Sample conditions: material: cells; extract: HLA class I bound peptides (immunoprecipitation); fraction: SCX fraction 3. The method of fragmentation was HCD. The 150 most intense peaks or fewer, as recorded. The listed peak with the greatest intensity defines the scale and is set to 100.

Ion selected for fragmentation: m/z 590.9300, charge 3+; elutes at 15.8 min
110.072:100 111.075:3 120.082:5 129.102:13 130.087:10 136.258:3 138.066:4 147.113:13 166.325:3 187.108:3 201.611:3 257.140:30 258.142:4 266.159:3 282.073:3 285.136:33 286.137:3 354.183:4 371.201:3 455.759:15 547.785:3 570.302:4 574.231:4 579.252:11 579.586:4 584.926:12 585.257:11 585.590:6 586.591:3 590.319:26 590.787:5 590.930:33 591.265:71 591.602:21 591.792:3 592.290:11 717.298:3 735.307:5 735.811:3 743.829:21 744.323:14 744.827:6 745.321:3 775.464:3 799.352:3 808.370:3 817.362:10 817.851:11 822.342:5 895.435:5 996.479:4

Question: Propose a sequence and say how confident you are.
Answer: HFSSDNSTSTHQASHK (99%)

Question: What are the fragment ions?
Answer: 110.07 = Imm-H, 285.14 = b2, 590.93 = prec^3, 257.14 = a2, 743.83 = y14^2, 129.10 = y1-18, 147.11 = y1, 584.93 = prec-18^3, 585.26 = prec-18^3 13C, 817.36 = y15^2, 130.09 = y1-17, 585.59 = prec-18^3 13C2, 735.31 = b14-18^2, 895.44 = y8, 120.08 = Imm-F, 996.48 = y9, 258.14 = a2 13C, 354.18 = y6^2, 570.30 = y5, 574.23 = b5, 111.08 = Imm-H 13C, 735.81 = b14-18^2 13C, 286.14 = b2 13C, 371.20 = y3, 808.37 = y15-18^2, 266.16 = y2-18

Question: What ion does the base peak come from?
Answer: m/z 110.072: Imm-H, the immonium ion of histidine.

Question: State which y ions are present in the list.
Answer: y1, y3, y5, y6, y8, y9, y14 and y15.

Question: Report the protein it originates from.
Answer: Lysine-rich coiled-coil protein 1 (KRCC1, Q9NPI7), residues 139 to 154.